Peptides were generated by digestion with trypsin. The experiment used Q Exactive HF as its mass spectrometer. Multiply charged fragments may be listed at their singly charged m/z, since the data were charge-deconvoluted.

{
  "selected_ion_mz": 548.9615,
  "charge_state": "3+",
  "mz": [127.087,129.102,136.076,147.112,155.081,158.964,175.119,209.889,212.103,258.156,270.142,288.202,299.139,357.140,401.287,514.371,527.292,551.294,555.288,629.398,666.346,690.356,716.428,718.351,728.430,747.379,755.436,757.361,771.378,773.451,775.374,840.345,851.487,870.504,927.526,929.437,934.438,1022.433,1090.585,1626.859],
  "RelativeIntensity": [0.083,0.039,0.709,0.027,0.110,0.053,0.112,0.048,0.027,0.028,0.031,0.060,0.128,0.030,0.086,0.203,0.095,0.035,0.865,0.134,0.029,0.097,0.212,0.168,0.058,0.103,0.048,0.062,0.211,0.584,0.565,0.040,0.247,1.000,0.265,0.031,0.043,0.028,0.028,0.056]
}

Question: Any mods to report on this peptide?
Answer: None.

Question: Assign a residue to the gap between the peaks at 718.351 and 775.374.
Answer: It works out to 57.023, which fits glycine (G) (residue mass 57.021).

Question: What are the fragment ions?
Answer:
127.087	int(GP-28)
136.076	Imm-Y
155.081	int(GP)
175.119	y1
212.103	int(GPG)
258.156	b2
288.202	y2
357.140	int(PGSD)
401.287	y3
514.371	y4
527.292	a5
555.288	b5
629.398	y5
690.356	a6
716.428	y6
718.351	b6
747.379	a7
755.436	y7-18
757.361	b7-18
773.451	y7
775.374	b7
870.504	y8
927.526	y9
1090.585	y10

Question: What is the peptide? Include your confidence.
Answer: RTPAEYGPGSDLLLR
Confidence in the match: 0.99

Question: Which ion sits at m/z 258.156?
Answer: The ion at m/z 258.156 is b2, corresponding to the first 2 residues (RT), charge 1+.

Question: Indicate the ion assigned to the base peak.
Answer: Identity of m/z 870.504: y8 - the last 8 residues (PGSDLLLR), charge 1+.

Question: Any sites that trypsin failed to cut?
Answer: 1 (after R1).